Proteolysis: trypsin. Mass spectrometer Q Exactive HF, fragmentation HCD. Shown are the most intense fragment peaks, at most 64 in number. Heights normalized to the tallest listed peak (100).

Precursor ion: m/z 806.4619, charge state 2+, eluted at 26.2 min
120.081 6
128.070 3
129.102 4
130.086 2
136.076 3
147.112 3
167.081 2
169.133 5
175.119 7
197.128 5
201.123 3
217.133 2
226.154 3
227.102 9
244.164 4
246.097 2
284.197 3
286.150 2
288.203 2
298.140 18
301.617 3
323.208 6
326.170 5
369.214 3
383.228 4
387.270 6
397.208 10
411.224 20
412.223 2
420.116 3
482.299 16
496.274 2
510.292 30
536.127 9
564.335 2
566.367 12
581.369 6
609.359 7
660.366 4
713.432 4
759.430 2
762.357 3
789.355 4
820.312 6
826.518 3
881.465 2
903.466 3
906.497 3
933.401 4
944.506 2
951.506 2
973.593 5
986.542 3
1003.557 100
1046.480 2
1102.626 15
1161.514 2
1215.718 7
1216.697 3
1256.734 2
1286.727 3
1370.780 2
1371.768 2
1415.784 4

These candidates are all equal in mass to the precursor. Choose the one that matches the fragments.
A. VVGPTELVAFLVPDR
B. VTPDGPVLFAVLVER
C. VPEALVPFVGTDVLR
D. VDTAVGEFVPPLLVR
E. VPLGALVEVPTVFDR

Pick C, VPEALVPFVGTDVLR.

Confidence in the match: 99%
Identified fragments:
1003.557,y9
510.292,b5
411.224,int(PEAL)
298.140,int(PEA)
482.299,a5
1102.626,y10
397.208,b4
227.102,int(PE)
609.359,b6
175.119,y1
1215.718,y11
120.081,immonium F
387.270,y3
326.170,b3
169.133,a2
197.128,b2
660.366,y6
1415.784,y13
284.197,int(ALV)
1286.727,y12
369.214,a4
986.542,y9-NH3
906.497,y8
288.203,y2
759.430,y7